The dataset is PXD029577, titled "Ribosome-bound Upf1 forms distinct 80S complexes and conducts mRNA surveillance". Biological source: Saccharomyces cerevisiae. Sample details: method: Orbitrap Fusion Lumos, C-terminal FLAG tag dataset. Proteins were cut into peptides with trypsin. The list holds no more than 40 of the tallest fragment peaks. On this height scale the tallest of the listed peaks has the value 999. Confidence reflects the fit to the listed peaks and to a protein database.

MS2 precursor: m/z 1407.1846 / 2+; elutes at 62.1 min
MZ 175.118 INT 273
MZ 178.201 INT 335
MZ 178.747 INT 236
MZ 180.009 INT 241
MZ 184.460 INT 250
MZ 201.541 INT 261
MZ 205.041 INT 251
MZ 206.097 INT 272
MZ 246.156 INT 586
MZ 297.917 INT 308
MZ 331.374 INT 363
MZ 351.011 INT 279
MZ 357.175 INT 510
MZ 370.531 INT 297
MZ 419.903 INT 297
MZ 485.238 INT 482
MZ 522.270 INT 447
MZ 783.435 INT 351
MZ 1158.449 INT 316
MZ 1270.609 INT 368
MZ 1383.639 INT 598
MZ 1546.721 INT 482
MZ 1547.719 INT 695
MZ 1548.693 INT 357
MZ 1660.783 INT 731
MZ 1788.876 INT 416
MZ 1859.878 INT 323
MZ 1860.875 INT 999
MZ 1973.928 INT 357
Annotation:
175.118,y1
246.156,y2
522.270,y4
1383.639,y11
1546.721,y12
1859.878,y15
357.175,b3
485.238,b4
1547.719,y12 M+1
First choice: DLQQLNEIAELYNC[Carbamidomethyl]NNVLFFEAR (prob. 90%)
Modified residues: carbamidomethylation on C14; Error: +2.0 ppm; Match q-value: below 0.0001; Protein match: Ribosome biogenesis protein BRX1 (BRX1, Q08235); Position in protein: 70-92